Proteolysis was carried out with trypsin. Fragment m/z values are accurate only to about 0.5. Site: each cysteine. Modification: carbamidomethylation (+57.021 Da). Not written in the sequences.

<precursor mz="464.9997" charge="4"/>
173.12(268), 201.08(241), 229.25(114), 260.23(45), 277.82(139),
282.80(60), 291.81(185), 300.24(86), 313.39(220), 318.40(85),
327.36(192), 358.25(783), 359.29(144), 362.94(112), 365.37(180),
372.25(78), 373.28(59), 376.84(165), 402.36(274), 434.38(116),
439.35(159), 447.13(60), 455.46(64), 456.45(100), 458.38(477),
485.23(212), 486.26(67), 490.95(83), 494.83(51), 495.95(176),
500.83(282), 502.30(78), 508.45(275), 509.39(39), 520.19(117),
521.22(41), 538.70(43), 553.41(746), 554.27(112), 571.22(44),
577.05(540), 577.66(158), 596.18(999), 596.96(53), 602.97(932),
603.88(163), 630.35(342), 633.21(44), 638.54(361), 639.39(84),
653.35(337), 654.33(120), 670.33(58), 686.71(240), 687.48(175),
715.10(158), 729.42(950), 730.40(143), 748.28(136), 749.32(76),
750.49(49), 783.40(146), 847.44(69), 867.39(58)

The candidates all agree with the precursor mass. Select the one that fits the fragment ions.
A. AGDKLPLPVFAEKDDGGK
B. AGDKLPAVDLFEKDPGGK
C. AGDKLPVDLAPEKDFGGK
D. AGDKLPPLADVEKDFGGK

B, which is AGDKLPAVDLFEKDPGGK. In terms of matched b and y ions, the counts are 16 for A, 27 for B, 15 for C and 12 for D.

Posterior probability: 99%
Interpreted peaks:
* 291.81 = b6(2+)
* 327.36 = b7(2+)
* 358.25 = y4
* 359.29 = y4 isotope
* 372.25 = b4
* 376.84 = b8(2+)
* 402.36 = y11(3+)
* 434.38 = b9(2+)
* 439.35 = y8(2+)
* 458.38 = y13(3+)
* 485.23 = b5
* 486.26 = b5 isotope
* 490.95 = b10(2+)
* 495.95 = y9(2+)
* 500.83 = b14(3+)
* 553.41 = y10(2+)
* 577.05 = y16(3+)
* 596.18 = y17(3+)
* 602.97 = y11(2+)
* 638.54 = y12(2+)
* 653.35 = b7
* 654.33 = b7 isotope
* 686.71 = y13(2+)
* 867.39 = b9